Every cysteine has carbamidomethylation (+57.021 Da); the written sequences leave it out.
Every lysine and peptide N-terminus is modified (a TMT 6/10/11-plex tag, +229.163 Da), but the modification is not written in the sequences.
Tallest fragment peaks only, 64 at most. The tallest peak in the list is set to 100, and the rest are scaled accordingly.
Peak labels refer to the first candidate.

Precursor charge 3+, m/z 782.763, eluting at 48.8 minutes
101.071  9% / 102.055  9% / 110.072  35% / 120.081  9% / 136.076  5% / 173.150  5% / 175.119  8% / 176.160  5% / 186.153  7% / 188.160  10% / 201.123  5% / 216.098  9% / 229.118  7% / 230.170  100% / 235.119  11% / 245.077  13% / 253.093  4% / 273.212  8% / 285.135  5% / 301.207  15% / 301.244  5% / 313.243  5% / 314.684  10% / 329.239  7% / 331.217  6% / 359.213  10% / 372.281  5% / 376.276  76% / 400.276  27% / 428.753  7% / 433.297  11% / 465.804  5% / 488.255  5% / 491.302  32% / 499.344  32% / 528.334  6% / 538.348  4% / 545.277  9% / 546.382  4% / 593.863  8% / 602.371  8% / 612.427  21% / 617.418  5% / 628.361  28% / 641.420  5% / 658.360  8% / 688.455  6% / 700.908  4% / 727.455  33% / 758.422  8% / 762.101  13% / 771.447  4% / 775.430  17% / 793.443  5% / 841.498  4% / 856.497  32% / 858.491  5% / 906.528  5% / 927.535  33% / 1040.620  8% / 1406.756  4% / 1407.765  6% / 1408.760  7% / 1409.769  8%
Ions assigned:
376.276,y1 +K
491.302,y2 +D
628.361,y3 +H
314.684,y3 2+
775.430,y4 +F
301.207,b1 +A
400.276,b2 +V
499.344,b3 +V
612.427,b4 +L
727.455,b5 +D
856.497,b6 +E
927.535,b7 +A
1040.620,b8 +I
273.212,a1
372.281,a2
201.123,int(IS)
216.098,int(SQ)
229.118,int(LD)
245.077,int(DE)
253.093,int(HD)
285.135,int(FH)
101.071,imm. Q
102.055,imm. E
110.072,imm. H
120.081,imm. F
230.170,whole tag
What it could be:
1. AVVLDEAISQSTQFHDK (99%)
Mods: only the fixed ones
Elemental formula: C98[13C]8H170N24[15N]2O33
Bond coverage: 12 of 16
Source protein: Dystonin (Dst, Q91ZU6)
Residues: 5859-5875
Organism: Mus musculus
Neutral mass: 2345.267 Da

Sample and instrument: The sample is from Mus musculus. The enzyme used for digestion was trypsin. How were the spectra acquired? On Q Exactive, using HCD.